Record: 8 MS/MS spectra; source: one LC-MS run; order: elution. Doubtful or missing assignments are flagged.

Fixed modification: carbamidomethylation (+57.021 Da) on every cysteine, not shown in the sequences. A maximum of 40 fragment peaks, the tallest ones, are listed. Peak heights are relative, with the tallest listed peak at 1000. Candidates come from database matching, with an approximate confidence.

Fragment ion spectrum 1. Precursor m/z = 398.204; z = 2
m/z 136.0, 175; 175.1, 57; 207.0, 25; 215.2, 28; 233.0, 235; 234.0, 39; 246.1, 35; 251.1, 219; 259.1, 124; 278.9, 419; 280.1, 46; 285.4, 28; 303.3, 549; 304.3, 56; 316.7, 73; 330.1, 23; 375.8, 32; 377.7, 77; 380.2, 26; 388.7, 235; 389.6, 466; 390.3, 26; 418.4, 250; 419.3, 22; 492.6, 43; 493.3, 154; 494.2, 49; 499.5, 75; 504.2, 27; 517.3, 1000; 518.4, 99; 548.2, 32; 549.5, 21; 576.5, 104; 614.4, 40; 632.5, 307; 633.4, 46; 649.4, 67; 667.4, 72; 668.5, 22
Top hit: no reliable match

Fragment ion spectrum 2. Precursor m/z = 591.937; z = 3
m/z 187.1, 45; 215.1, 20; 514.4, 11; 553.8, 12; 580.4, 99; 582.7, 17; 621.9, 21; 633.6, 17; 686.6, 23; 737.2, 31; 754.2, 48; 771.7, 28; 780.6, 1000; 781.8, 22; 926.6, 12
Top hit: VFFCNSGAEACEAALK
Conf.: 60%
Explained peaks: 686.6 = b12(2+), 737.2 = b6-H2O

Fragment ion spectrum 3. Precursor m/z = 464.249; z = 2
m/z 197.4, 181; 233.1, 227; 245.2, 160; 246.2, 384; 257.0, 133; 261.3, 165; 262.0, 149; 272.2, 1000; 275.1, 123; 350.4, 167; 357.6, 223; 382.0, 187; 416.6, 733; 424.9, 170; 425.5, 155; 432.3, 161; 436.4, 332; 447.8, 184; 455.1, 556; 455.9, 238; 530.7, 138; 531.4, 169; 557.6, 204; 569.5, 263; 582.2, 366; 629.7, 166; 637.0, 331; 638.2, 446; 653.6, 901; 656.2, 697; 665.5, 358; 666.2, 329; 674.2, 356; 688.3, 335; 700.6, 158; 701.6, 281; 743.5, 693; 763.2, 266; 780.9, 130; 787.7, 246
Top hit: LAADGLDPR
Conf.: 30%
Explained peaks: 272.2 = y2, 743.5 = y7, 656.2 = b7, 455.1 = precursor-H2O(2+)

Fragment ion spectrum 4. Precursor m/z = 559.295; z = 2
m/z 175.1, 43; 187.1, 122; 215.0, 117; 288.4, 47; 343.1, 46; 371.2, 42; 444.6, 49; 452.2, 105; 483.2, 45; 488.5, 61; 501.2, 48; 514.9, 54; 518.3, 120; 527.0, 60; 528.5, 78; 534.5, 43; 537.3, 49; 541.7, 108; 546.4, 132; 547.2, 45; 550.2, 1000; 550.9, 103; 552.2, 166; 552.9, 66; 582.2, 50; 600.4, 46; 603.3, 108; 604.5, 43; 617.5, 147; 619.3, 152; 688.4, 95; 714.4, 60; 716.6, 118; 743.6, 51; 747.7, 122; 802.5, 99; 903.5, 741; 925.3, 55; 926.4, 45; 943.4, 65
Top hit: TITNAEEAIR
Conf.: 95%
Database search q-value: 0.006
Protein: DNA topoisomerase 1 (topA, A0ABY6HJP3)
Explained peaks: 175.1 = y1, 488.5 = y4, 617.5 = y5, 688.4 = y6, 802.5 = y7, 903.5 = y8, 452.2 = y8(2+), 215.0 = b2, 501.2 = b5, 943.4 = b9, 600.4 = y5-NH3, 483.2 = b5-H2O, 187.1 = a2, 550.2 = precursor-H2O(2+)

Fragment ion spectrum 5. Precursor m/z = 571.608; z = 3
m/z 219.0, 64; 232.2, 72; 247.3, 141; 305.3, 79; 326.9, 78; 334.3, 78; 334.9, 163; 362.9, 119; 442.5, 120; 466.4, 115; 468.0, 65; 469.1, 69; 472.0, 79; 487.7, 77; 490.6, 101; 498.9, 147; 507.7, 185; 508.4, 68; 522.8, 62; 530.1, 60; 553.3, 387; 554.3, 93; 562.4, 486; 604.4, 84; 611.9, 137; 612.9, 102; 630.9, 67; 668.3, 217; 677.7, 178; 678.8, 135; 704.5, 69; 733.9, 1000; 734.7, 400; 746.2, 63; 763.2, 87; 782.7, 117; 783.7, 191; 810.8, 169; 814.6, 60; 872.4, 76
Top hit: no confident match

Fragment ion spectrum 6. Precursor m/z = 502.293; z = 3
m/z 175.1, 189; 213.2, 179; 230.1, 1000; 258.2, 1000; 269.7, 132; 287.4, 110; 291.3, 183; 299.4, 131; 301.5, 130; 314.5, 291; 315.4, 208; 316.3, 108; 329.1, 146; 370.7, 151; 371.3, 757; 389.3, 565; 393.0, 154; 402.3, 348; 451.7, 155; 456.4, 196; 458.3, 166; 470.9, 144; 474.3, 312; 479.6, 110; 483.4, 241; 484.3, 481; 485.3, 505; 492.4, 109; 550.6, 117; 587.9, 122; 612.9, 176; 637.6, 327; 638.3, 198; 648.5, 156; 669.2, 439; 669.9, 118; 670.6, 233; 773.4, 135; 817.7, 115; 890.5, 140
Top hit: no peptide assigned

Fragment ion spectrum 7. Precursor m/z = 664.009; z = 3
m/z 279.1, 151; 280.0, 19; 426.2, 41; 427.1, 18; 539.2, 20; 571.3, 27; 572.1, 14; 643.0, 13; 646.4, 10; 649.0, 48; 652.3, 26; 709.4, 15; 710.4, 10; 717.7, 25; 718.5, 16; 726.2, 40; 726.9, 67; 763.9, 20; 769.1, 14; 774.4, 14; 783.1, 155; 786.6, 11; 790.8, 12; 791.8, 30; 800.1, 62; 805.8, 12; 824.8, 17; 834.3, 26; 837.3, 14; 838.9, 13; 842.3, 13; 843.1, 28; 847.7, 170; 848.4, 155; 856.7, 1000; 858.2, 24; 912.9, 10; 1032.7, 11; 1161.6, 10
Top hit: none found

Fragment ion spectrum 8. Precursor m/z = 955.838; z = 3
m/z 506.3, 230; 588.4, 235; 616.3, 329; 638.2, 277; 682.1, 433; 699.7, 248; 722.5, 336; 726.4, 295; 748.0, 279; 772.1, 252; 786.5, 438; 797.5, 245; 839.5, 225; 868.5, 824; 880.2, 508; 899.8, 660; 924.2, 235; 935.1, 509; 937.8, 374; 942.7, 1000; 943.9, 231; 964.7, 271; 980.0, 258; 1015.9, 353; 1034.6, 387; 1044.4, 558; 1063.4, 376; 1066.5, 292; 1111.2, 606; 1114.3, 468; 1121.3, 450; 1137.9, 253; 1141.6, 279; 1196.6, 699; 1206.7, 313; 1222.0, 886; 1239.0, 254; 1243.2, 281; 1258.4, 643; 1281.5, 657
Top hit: no confident match

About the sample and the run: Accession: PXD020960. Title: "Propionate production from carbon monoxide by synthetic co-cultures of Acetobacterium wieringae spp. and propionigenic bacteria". Species listed for the study: Acetobacterium wieringae and Anaerotignum neopropionicum DSM 3847. The study asks how a synthetic co-culture of the carboxydotrophic acetogen Acetobacterium wieringae strain JM and the propionigenic Anaerotignum neopropionicum converts carbon monoxide into propionate. Co-cultures grown on CO with acetate were sampled for proteomics at the acetogenic phase (day 4) and at later propionigenic phases (days 11 and 15); gel lanes were cut into slices and measured separately. The digestion used trypsin. Instrument: LTQ Orbitrap (fragmentation by CID). Fragment m/z values are accurate only to about 0.5.